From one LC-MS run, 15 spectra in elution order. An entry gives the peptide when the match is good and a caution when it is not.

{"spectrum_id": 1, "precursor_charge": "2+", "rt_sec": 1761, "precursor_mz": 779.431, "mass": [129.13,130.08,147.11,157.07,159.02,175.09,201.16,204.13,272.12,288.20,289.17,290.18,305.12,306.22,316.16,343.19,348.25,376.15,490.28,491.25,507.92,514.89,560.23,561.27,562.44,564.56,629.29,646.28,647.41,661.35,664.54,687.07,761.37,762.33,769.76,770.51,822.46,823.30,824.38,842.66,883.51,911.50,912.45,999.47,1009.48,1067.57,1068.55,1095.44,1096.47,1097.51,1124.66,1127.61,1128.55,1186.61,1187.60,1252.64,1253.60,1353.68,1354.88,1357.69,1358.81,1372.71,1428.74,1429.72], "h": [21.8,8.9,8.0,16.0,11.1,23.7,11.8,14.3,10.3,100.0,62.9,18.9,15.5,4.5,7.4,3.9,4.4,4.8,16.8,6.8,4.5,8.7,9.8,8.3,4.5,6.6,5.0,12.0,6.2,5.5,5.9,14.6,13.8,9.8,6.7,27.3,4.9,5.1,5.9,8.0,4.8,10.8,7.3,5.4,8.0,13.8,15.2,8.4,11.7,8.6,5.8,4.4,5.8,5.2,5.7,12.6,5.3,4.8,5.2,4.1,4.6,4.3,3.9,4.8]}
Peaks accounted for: no assignments
Assignment: none found

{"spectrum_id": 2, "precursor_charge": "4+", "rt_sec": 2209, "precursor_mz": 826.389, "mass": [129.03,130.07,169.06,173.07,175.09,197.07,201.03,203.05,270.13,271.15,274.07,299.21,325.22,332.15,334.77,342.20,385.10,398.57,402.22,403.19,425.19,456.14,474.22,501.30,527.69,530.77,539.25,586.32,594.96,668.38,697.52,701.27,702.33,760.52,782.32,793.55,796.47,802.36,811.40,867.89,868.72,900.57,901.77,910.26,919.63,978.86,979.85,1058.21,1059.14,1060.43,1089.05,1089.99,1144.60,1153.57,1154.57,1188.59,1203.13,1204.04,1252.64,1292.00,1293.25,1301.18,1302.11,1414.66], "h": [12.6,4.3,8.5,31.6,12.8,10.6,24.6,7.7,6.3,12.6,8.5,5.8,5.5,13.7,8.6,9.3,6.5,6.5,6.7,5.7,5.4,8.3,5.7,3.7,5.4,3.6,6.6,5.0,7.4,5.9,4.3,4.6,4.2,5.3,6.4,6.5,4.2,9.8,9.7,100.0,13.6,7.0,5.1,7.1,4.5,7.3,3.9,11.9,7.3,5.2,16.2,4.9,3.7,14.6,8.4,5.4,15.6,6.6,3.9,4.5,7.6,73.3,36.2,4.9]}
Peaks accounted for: no assignments
Assignment: unidentified

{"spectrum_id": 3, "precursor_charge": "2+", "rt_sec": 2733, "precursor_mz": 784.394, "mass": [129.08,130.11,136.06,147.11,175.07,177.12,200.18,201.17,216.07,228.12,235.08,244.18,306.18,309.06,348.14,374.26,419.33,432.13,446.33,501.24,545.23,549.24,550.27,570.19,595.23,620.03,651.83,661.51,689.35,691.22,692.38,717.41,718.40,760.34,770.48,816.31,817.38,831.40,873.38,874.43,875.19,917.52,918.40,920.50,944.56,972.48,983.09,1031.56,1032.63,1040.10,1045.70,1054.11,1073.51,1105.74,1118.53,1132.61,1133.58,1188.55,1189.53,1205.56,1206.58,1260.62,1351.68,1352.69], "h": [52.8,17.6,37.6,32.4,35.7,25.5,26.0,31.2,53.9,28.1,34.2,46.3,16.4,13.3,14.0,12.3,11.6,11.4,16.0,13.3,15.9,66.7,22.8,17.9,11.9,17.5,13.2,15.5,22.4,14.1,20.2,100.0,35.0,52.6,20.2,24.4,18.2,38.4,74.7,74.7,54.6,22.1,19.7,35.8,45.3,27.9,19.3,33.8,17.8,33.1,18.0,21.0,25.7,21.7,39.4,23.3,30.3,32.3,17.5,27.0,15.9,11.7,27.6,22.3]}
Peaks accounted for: 147.11 is y1 +K, 549.24 is y5, 717.41 is y7 +PA, 831.40 is y8 +N, 944.56 is y9 +L, 1031.56 is y10 +S, 1118.53 is y11 +S, 1205.56 is y12 +S, 129.08 is y1-H2O, 348.14 is y3-NH3, 244.18 is b3-H2O, 432.13 is b5-H2O, 177.12 is a2, 550.27 is y5 iso1, 718.40 is y7 iso1, 1032.63 is y10 iso1, 1206.58 is y12 iso1
Assignment: GFGTSSSLNPAPSAFK
Estimated confidence: 0.98

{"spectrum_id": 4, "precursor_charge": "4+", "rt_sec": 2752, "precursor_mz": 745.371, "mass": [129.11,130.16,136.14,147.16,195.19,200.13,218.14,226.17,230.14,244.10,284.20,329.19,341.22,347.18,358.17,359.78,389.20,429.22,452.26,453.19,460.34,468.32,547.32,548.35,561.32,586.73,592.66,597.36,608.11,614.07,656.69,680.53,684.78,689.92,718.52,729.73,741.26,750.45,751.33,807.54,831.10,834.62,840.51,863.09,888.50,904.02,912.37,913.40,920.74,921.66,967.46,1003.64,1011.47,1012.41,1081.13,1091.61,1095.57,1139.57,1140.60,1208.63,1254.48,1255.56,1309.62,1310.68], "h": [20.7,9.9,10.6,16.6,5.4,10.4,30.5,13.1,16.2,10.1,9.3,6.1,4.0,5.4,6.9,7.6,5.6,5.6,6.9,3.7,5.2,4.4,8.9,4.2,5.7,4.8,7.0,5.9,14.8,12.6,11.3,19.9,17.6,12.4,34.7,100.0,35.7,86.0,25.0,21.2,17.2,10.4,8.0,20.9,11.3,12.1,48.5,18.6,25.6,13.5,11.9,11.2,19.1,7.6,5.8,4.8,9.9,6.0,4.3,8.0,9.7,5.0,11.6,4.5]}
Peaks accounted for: 147.16 is y1 +K, 218.14 is y2 +A, 347.18 is y3 +E, 460.34 is y4 +L, 547.32 is y5 +S, 912.37 is y8 +DSY, 1011.47 is y9 +V, 1139.57 is y10 +Q, 1254.48 is y11 +D, 1003.64 is y17++, 389.20 is b6++, 684.78 is b11++, 750.45 is b12++ +M, 863.09 is b14++ +PK, 920.74 is b15++ +D, 614.07 is b15+++, 656.69 is b16+++ +Q, 689.92 is b17+++ +V, 1091.61 is b18++ +D, 840.51 is b21+++ +SYS, 129.11 is y1-H2O, 200.13 is y2-H2O, 329.19 is y3-H2O, 136.14 is Imm-Y, 548.35 is y5 iso1, 913.40 is y8 iso1, 1012.41 is y9 iso1, 1140.60 is y10 iso1, 1255.56 is y11 iso1
Assignment: M[Oxidation]FLRGRPVTMYMPKDQVDSYSLEAK
Estimated confidence: 0.55
Also possible: MFLRGRPVTM[Oxidation]YMPKDQVDSYSLEAK 0.40

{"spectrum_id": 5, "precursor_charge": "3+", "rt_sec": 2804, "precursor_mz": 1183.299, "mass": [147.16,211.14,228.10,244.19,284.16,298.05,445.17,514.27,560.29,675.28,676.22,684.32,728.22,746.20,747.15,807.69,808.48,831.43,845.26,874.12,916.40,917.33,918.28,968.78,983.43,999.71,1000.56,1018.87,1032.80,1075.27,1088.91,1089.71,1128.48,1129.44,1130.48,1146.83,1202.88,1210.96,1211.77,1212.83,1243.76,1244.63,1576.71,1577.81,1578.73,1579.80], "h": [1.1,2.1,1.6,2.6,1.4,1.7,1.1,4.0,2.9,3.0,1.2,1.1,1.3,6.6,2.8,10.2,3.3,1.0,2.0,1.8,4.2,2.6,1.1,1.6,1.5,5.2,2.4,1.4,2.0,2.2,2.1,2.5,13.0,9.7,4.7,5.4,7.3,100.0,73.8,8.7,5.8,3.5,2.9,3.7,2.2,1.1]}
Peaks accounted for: no assignments
Assignment: no reliable match

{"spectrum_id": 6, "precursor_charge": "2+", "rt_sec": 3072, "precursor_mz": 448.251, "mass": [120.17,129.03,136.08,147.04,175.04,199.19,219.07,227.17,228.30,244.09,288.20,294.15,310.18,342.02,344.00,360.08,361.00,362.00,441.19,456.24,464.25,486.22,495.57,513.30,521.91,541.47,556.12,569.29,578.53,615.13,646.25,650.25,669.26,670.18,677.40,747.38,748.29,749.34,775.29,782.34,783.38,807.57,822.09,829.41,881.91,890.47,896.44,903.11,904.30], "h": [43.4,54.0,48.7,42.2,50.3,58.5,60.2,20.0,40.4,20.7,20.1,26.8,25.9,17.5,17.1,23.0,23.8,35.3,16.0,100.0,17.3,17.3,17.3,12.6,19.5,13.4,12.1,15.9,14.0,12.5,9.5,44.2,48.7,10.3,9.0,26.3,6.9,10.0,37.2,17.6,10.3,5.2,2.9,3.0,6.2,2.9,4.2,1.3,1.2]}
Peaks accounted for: 147.04 is y1 +K, 310.18 is y2 +Y, 441.19 is y3 +M, 556.12 is y4 +D, 669.26 is y5 +L, 782.34 is y6 +L, 227.17 is b2 +LL, 749.34 is b6, 129.03 is y1-H2O, 199.19 is a2, 136.08 is Imm-Y, 670.18 is y5 iso1, 783.38 is y6 iso1
Assignment: LLLDMYK
Estimated confidence: 0.95

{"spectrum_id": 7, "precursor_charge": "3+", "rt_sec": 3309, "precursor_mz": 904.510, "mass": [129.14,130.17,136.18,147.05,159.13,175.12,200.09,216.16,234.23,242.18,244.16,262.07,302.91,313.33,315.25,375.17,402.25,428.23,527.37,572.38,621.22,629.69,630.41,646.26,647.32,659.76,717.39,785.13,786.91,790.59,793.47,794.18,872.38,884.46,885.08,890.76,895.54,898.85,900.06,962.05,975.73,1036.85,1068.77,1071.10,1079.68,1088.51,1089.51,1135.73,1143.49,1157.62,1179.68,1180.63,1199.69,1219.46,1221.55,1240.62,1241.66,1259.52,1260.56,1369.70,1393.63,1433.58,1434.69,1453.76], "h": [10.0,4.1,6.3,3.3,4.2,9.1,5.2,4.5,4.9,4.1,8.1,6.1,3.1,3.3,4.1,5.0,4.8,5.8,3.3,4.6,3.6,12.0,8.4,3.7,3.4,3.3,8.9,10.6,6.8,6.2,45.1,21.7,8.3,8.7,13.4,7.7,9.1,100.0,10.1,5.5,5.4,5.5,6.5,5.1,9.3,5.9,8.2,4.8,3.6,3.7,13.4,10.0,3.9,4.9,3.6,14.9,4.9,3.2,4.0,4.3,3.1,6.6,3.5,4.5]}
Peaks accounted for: no assignments
Assignment: no reliable match

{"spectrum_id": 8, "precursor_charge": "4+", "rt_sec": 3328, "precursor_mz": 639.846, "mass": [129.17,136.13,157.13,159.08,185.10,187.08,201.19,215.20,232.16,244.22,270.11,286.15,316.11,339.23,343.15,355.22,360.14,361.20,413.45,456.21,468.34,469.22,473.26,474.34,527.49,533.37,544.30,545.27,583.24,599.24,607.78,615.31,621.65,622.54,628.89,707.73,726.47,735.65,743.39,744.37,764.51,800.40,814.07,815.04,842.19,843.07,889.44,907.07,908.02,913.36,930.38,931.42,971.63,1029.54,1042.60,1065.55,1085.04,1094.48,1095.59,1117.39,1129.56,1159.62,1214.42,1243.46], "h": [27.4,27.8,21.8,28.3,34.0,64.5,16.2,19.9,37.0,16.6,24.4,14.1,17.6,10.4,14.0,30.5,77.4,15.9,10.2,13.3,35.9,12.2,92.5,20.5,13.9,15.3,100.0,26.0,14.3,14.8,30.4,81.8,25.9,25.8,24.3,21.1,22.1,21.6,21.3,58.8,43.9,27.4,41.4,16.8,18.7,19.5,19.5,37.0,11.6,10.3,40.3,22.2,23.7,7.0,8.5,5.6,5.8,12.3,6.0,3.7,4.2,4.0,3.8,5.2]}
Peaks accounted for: no assignments
Assignment: unknown

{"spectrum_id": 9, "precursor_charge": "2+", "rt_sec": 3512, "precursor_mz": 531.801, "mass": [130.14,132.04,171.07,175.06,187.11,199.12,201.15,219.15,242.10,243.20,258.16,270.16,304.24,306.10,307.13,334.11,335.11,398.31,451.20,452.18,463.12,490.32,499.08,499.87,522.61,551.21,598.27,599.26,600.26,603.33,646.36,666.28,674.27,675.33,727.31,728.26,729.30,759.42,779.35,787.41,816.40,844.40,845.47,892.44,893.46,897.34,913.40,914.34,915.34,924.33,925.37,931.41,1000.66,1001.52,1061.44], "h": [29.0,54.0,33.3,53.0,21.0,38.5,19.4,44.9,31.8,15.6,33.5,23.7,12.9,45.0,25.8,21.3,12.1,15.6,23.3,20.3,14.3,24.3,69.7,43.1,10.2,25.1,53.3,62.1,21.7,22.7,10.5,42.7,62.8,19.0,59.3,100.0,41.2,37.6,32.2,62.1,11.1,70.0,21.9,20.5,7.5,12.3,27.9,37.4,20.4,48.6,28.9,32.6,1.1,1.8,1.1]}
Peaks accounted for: 132.04 is y1 +L, 219.15 is y2 +S, 646.36 is y7, 270.16 is b2 +IR, 603.33 is b5 +FGE, 674.27 is b6 +A, 787.41 is b7 +L, 844.40 is b8 +G, 931.41 is b9 +S, 201.15 is y2-H2O, 913.40 is b9-H2O, 242.10 is a2, 816.40 is a8, 522.61 is p-H2O++, 675.33 is b6 iso1, 845.47 is b8 iso1
Assignment: IRFGEALGSL
Estimated confidence: 0.95

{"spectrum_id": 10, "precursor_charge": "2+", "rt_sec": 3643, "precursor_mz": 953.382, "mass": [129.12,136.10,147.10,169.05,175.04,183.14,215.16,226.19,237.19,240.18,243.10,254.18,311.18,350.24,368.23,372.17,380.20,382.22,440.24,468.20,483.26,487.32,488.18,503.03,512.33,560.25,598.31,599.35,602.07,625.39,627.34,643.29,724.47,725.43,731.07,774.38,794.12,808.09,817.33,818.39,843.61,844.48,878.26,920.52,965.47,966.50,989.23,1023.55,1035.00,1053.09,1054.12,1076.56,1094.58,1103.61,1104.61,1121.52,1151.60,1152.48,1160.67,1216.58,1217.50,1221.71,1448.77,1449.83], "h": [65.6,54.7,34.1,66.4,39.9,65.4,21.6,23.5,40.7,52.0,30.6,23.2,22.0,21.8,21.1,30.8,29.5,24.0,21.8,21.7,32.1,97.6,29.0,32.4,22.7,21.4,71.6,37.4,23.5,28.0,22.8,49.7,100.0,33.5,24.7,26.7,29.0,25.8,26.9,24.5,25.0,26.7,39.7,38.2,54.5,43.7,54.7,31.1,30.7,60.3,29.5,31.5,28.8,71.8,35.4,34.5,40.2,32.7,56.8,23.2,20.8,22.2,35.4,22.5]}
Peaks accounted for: no assignments
Assignment: unidentified

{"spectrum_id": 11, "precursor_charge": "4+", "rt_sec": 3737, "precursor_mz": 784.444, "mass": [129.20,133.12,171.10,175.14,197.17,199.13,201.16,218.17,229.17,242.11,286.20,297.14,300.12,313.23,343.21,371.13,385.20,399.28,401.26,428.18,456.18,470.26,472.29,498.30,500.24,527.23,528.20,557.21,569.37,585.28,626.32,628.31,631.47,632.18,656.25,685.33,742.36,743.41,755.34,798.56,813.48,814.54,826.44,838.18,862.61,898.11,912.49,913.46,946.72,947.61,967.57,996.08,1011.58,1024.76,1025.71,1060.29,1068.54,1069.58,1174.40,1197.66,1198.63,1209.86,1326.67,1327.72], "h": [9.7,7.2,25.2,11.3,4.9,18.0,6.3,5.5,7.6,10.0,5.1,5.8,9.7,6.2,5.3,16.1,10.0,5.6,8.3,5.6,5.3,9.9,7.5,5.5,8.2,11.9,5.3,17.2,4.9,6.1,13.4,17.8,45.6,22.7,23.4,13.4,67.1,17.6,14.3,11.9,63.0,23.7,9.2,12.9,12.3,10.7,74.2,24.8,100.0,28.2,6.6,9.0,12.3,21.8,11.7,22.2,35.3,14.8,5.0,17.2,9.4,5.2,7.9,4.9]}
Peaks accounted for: no assignments
Assignment: no confident match

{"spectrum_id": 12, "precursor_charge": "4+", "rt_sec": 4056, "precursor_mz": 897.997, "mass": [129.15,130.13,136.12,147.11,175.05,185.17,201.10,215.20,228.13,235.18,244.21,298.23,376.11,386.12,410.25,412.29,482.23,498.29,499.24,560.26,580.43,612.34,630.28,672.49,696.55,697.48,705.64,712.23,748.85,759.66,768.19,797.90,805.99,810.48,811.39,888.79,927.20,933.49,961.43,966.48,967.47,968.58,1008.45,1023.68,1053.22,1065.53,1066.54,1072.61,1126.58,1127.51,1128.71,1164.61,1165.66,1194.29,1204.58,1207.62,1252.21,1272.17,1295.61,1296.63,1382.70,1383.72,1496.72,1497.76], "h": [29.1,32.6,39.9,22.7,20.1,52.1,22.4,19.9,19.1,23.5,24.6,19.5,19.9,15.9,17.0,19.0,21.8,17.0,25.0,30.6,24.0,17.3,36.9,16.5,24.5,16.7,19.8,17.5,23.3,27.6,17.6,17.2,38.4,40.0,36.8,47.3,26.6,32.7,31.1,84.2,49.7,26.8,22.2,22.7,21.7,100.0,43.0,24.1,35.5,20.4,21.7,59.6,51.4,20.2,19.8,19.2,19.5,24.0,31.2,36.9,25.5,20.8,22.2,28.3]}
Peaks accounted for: no assignments
Assignment: no peptide assigned

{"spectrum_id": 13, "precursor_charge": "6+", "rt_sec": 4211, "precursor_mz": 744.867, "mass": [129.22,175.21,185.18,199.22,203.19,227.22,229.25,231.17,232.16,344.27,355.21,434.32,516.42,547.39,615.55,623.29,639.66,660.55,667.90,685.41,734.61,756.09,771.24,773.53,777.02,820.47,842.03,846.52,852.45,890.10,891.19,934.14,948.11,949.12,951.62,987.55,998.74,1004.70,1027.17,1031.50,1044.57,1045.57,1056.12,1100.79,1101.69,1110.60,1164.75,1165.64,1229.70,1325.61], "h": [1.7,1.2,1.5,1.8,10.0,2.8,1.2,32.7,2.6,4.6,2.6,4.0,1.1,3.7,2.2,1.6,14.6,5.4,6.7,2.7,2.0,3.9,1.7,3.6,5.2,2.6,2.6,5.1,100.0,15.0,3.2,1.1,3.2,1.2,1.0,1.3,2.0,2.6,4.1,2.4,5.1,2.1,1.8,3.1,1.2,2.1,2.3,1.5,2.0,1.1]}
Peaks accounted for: no assignments
Assignment: none found

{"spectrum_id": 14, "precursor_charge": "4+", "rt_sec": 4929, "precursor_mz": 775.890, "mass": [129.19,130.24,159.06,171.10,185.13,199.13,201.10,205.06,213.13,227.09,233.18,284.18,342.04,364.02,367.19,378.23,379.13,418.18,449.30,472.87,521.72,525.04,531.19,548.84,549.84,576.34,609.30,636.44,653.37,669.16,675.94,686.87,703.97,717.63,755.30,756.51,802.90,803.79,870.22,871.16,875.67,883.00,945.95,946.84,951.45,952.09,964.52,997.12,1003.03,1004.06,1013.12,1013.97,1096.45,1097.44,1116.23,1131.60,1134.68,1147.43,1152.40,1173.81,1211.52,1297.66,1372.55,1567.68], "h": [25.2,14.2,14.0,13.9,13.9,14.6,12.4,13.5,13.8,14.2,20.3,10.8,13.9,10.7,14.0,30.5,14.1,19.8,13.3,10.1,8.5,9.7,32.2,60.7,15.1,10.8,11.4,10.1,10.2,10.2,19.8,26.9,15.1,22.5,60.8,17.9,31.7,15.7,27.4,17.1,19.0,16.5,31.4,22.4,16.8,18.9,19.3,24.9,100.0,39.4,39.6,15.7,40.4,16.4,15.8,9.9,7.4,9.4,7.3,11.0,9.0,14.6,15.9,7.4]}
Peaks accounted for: 367.19 is y3 +GYK, 755.30 is y6 +PYK, 378.23 is y6++, 870.22 is y7 +D, 1096.45 is y9 +PE, 548.84 is y9++, 1211.52 is y10 +D, 1567.68 is y13 +AWV, 171.10 is b2 +IG, 284.18 is b3 +L, 1297.66 is b11, 802.90 is b14++ +HVA, 945.95 is b16++ +WV, 1003.03 is b17++ +D, 669.16 is b17+++, 1116.23 is b19++ +PE, 1173.81 is b20++ +D, 159.06 is Imm-W, 871.16 is y7 iso1, 1097.44 is y9 iso1
Assignment: IGLAEEIRHMFHVAWVDPEDPYKGYK
Estimated confidence: 0.90

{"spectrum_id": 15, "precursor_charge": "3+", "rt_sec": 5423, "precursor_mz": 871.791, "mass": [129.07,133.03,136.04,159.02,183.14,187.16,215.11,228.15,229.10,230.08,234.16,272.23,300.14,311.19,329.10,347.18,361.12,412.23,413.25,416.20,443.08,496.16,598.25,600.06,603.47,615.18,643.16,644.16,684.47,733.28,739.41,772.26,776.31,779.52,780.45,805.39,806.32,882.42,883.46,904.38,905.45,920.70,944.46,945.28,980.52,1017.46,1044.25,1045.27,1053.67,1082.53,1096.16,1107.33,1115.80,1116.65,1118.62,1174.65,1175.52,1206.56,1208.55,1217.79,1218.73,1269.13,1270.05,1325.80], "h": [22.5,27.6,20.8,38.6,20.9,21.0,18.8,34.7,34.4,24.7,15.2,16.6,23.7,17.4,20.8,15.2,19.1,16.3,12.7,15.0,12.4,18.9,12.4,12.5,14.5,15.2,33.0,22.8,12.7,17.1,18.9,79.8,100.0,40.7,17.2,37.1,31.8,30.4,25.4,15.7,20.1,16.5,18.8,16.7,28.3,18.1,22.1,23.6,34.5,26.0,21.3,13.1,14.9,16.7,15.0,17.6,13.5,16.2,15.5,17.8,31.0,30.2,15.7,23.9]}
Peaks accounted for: no assignments
Assignment: none found

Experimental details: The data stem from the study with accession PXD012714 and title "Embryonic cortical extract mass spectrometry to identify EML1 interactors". Organism of origin: Mus musculus. Sample conditions: strain: Swiss; material: embryonic cerebral cortex lysate; time: embryonic day 13.5; extract: Strep-Tactin pull-down, on-bead tryptic digest. Proteolysis was carried out with trypsin. The fragmentation method was HCD, and the measurements were made on Orbitrap Fusion. Fragment masses are of low resolution, good to about 0.5 m/z.